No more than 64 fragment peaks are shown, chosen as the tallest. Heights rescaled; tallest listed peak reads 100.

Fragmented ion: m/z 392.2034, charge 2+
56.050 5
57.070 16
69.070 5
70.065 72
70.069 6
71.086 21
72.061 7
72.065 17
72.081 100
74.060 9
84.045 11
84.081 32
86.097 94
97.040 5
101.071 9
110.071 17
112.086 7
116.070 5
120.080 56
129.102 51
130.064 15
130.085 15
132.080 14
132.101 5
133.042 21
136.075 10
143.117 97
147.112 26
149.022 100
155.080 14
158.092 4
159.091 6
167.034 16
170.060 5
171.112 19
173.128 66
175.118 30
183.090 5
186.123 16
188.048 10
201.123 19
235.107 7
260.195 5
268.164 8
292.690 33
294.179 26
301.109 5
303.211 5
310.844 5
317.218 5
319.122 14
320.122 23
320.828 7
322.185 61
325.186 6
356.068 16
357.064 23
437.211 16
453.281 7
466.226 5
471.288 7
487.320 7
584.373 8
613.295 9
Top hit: AVFGDFK (90%)
Modified residues: none; Calculated mass: 782.3963 Da; Mass error: -5.2 ppm; Intensity explained: 34%; Bond coverage: 4 of 6; Protein match: Ferredoxin (NITMOv2_0694, A0A0K2G870); Protein's organism: Nitrospira moscoviensis; Observed mass: 782.392 Da; Residues whose order the peaks leave open: A1-V2, G4-D5
Annotation: 72.081 imm. V | 84.081 imm. K-NH3 | 120.080 imm. F | 129.102 y1-H2O | 130.085 y1-NH3 | 143.117 a2 | 147.112 y1 | 171.112 b2 | 294.179 y2 | 320.122 int(FGD) | 466.226 y4 | 613.295 y5

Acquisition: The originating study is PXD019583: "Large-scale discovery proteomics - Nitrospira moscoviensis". Sampled organism(s): Nitrospira moscoviensis. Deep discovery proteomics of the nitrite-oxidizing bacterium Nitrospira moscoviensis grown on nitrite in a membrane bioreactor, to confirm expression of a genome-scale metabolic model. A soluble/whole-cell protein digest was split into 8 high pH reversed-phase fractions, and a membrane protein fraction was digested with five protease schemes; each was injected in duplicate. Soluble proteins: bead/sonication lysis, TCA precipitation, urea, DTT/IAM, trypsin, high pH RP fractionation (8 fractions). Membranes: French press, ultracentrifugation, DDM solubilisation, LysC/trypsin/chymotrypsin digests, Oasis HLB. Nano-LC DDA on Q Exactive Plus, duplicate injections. Sample details: run type: fraction series; strain: M-1; genome: NZ_CP011801.1; material: cells; medium: NOB mineral salts medium with nitrite; setting: membrane bioreactor, steady state; extract: soluble protein fraction, high pH reversed-phase fractionated; fraction: high pH fraction 4. Protease used: trypsin.